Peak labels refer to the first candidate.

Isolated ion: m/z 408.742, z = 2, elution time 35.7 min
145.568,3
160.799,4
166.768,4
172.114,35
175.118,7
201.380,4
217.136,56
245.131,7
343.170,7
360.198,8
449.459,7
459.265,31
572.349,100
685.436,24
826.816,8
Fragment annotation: 175.118 y1, 217.136 a2, 245.131 b2, 343.170 y3-NH3, 360.198 y3, 459.265 y4, 572.349 y5, 685.436 y6
Putative IDs:
  MIIVANR, 0.99
Mods: none
Backbone bonds with an ion: 5 of 6
Order not shown by the fragments: A5-N6

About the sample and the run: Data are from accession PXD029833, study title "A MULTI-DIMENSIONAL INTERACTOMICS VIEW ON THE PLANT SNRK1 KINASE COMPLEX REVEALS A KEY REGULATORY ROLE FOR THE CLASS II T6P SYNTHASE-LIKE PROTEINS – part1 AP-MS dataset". The biological material was derived from Arabidopsis thaliana. Digestion protease: trypsin.